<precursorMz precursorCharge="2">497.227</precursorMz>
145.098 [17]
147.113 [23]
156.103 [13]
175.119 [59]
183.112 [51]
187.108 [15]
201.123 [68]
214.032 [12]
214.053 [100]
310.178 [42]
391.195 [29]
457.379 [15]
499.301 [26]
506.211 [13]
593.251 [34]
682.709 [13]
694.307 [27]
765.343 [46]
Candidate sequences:
1) EVATSDTDR (prob. 0.99)
Mods: none
Calculated monoisotopic mass: 992.4411 Da
Explained intensity: 46%
Backbone bonds with an ion: 6 of 8
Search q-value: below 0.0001
Observed mass: 992.439 Da
Fragment annotation:
201.123: a2
175.119: y1
765.343: y7
593.251: y5
391.195: y3
694.307: y6
506.211: y4

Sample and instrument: Source species: Mycobacterium tuberculosis. Sample conditions: material: cells; medium: Middlebrook 7H9 with OADC; extract: whole-cell lysate, in-gel trypsin digest. Digestion of the proteins employed trypsin. Instrument = Q Exactive.